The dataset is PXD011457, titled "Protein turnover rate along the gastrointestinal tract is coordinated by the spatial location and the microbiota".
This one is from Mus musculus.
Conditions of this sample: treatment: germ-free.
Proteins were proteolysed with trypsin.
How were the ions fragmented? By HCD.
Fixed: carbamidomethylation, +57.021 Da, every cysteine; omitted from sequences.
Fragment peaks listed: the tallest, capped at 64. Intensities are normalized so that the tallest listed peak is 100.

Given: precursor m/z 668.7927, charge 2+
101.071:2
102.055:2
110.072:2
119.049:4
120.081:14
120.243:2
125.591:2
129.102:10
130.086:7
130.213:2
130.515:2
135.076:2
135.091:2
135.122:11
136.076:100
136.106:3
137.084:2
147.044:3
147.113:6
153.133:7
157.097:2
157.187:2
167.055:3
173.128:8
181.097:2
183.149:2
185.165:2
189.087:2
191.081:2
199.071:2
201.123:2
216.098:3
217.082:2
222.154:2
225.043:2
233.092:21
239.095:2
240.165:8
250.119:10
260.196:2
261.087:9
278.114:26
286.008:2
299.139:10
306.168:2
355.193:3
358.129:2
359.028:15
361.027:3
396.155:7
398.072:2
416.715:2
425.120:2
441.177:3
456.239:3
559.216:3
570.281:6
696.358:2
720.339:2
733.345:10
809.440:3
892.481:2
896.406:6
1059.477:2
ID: YNYYYNTDSK(+6)
Certainty: very strong
Close rivals: none
PTMs: a heavy SILAC label on K10 | Calculated mass: 1335.5715 Da | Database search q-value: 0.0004 | From protein: Ras GTPase-activating-like protein IQGAP2 (Iqgap2, Q3UQ44) | Position in protein: 609-618 | Taxon: Mus musculus | Precursor neutral mass: 1335.571 Da
Matched peaks: y1-H2O = 135.122, imm(Y) = 136.076, y1-NH3 = 136.106, y1 = 153.133, int(TD-CO) = 189.087, int(TD-H2O) = 199.071, int(NT) = 216.098, int(TD) = 217.082, y2-H2O = 222.154, y2 = 240.165, a2 = 250.119, b2-NH3 = 261.087, b2 = 278.114, y3 = 355.193, b3 = 441.177, y4 = 456.239, y5 = 570.281, y6 = 733.345, y7 = 896.406, y8 = 1059.477